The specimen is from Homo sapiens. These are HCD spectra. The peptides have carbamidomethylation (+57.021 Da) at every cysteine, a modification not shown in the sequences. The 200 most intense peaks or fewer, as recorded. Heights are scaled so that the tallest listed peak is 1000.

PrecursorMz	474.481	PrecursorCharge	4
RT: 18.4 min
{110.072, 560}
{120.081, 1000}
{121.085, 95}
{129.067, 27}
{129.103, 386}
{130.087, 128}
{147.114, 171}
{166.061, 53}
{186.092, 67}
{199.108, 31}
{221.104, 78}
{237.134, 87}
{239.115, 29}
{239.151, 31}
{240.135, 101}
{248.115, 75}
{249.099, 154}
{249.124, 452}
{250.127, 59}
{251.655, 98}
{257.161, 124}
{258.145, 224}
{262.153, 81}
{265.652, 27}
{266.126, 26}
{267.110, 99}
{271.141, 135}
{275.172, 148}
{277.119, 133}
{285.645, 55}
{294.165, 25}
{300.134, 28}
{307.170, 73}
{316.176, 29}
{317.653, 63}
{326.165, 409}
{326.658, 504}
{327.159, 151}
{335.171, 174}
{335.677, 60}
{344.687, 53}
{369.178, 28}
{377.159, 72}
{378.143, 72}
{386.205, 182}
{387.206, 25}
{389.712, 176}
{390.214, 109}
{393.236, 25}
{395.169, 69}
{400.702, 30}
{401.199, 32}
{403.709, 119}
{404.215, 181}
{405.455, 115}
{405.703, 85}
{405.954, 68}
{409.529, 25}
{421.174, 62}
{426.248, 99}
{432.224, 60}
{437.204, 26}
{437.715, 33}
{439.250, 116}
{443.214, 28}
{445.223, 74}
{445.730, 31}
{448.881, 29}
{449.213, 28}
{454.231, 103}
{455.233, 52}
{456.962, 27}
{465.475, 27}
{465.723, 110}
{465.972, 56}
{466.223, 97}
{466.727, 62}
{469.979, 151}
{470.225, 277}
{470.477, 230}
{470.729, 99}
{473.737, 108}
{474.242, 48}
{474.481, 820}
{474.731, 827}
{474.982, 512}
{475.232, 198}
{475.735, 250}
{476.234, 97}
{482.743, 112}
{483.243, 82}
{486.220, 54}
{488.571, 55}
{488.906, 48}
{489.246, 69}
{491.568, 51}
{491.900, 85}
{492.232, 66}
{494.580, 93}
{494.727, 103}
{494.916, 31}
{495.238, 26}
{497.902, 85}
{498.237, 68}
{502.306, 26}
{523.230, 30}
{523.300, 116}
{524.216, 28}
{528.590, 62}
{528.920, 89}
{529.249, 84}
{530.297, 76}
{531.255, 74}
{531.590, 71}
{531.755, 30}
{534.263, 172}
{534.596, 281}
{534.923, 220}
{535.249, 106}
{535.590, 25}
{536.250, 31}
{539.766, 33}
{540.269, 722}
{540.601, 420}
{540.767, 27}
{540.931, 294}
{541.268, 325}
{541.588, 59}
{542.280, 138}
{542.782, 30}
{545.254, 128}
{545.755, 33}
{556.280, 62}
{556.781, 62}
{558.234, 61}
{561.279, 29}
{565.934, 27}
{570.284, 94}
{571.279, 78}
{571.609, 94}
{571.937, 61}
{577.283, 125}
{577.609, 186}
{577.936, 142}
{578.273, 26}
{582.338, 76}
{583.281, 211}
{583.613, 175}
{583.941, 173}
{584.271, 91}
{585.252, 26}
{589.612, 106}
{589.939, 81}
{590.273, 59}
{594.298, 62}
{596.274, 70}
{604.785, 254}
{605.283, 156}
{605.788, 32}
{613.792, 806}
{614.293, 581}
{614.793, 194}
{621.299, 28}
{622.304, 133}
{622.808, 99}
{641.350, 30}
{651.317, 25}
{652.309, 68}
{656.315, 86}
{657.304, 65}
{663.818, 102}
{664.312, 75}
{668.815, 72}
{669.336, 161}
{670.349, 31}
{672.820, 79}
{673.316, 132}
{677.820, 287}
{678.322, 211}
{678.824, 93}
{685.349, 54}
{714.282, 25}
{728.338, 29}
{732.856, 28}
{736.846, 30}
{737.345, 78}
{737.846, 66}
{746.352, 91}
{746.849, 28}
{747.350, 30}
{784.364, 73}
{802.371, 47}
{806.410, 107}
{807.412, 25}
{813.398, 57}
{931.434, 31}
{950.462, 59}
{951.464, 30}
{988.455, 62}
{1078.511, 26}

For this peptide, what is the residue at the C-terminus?
Lysine, i.e. K.

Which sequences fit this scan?
FEHRVHTGFDQHEQK
Probability correct: 0.99
Lower-ranked matches: n/a

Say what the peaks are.
110.072 → immonium H
120.081 → immonium F
121.085 → immonium F isotope
129.103 → y(1)-H2O
130.087 → y(1)-NH3
147.114 → y(1)
221.104 → int. HT-H2O
237.134 → int. VH
239.115 → int. HT
249.099 → int. EH-H2O
249.124 → a(2)
250.127 → a(2) isotope
257.161 → y(2)-H2O
258.145 → y(2)-NH3
266.126 → int. QH
267.110 → int. EH
271.141 → y(4)^2
275.172 → y(2)
277.119 → b(2)
285.645 → b(4)^2
326.165 → y(5)-H2O^2
326.658 → b(5)-NH3^2
327.159 → b(5)-NH3^2 isotope
335.171 → y(5)^2
377.159 → int. QHE-H2O
386.205 → y(3)-H2O
387.206 → y(3)-H2O isotope
393.236 → int. HRV
395.169 → int. QHE
403.709 → b(6)^2
404.215 → y(3)
405.455 → y(13)^4
405.703 → y(13)^4 isotope
405.954 → y(13)^4 2nd isotope
409.529 → b(10)^3
421.174 → int. TGFD
437.715 → y(14)^4
445.223 → b(7)-H2O^2
454.231 → b(7)^2
469.979 → p-H2O^4
470.225 → p-NH3^4
470.477 → p-NH3^4 isotope
470.729 → p-NH3^4 2nd isotope
474.481 → p^4
474.731 → p^4 isotope
474.982 → p^4 2nd isotope
475.232 → p^4 3rd isotope
482.743 → b(8)^2
483.243 → b(8)^2 isotope
486.220 → y(8)-NH3^2
494.580 → y(12)^3
494.727 → y(8)^2
494.916 → y(12)^3 isotope
497.902 → b(12)^3
498.237 → b(12)^3 isotope
523.230 → int. QHEQ
530.297 → int. HRVH
540.269 → y(13)^3
540.601 → y(13)^3 isotope
540.931 → y(13)^3 2nd isotope
541.268 → y(13)^3 3rd isotope
545.254 → y(9)^2
545.755 → y(9)^2 isotope
556.280 → b(9)^2
556.781 → b(9)^2 isotope
570.284 → b(4)
583.281 → y(14)^3
583.613 → y(14)^3 isotope
604.785 → b(10)-H2O^2
605.283 → b(10)-H2O^2 isotope
605.788 → b(10)-H2O^2 2nd isotope
613.792 → b(10)^2
614.293 → b(10)^2 isotope
614.793 → b(10)^2 2nd isotope
651.317 → y(5)-H2O
652.309 → y(5)-NH3
668.815 → b(11)-H2O^2
669.336 → y(5)
677.820 → b(11)^2
678.322 → b(11)^2 isotope
678.824 → b(11)^2 2nd isotope
732.856 → y(12)-NH3^2
737.345 → b(12)-H2O^2
737.846 → b(12)-H2O^2 isotope
746.352 → b(12)^2
746.849 → b(12)^2 isotope
747.350 → b(12)^2 2nd isotope
784.364 → y(6)
802.371 → b(13)-NH3^2
806.410 → b(6)
807.412 → b(6) isotope
931.434 → y(7)
988.455 → y(8)